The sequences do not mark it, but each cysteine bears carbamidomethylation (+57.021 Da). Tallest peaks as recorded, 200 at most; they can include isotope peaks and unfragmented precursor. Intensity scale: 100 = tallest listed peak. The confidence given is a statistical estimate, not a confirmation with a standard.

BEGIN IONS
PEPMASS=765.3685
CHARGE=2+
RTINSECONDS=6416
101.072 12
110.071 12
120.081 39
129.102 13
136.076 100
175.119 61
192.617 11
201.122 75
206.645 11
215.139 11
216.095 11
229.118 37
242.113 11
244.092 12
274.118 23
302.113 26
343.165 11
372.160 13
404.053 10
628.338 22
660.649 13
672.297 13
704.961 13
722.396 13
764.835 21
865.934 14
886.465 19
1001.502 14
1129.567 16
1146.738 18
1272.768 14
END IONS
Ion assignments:
ion	m/z
y_1 +R	175.119
y_9	886.465
y_10 +D	1001.502
y_11 +Q	1129.567
b_2 +DW	302.113
a_2	274.118
Imm-Q	101.072
Top hit: DWVQDVDALQAGGR (confidence 90%)
PTMs: none
Chemical formula: C65H100N20O23
Precursor error: -3.0 ppm
Matched intensity: 25%
Cleavages seen: 5 of 13
Protein match: Lysine-specific demethylase 5B (Kdm5b, Q80Y84)
Residues: 1019-1032
Taxon: Mus musculus
Residues whose order the peaks leave open: D1-W2, V6-G13

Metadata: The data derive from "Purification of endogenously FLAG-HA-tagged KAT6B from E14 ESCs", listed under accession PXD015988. In terms of species, the sample is from Mus musculus. Experimental condition: strain: E14 embryonic stem cells; material: nuclear extract; genotype: endogenous N-terminal FLAG-HA-tagged Kat6b; treatment: FLAG affinity purification, bait KAT6B; extract: anti-FLAG pull-down eluate, in-gel trypsin digest. The peptides result from digestion with trypsin. The peptide ions were fragmented by HCD; the mass spectrometer was Orbitrap Fusion Lumos.